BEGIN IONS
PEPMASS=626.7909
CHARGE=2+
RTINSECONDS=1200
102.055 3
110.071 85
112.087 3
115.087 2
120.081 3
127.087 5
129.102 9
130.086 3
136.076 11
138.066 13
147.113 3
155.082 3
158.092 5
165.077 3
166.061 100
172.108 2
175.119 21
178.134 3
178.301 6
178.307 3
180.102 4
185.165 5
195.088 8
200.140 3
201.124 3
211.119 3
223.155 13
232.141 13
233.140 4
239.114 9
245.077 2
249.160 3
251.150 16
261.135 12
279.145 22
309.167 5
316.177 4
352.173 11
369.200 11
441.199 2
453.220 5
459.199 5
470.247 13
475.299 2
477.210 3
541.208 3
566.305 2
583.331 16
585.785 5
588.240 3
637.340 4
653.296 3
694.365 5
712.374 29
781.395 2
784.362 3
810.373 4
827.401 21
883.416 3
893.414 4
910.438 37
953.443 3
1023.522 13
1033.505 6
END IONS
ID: (+27.99)-HLM(+15.99)DELTHGR [probable, 90%]
Modifications: formylation on the N-terminus and oxidation on M3 | Molecular formula: C51H81N17O18S | Order not shown by the fragments: none
Annotated peaks: 102.055 -> E immonium, 110.071 -> H immonium, 112.087 -> R-NH3 immonium, 138.066 -> a1+, 158.092 -> y1-NH3+, 166.061 -> b1+, 175.119 -> y1+, 195.088 -> internal HG, 211.119 -> internal TH-CO, 232.141 -> y2+, 239.114 -> internal TH, 245.077 -> internal DE, 251.150 -> a2+, 261.135 -> b2-H2O+, 279.145 -> b2+, 352.173 -> y3-NH3+, 369.200 -> y3+, 453.220 -> y4-NH3+, 470.247 -> y4+, 477.210 -> b4-CH4SO+, 541.208 -> b4+, 566.305 -> y5-NH3+, 583.331 -> y5+, 694.365 -> y6-H2O+, 712.374 -> y6+, 810.373 -> y7-NH3+, 827.401 -> y7+, 910.438 -> y8-CH4SO+, 1023.522 -> y9-CH4SO+

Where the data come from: Taxon: Scylla paramamosain. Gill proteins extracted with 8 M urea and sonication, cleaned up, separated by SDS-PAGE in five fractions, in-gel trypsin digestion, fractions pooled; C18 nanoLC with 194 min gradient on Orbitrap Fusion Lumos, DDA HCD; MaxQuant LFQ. The peptides result from digestion with trypsin. Setup: Orbitrap Fusion Lumos, HCD.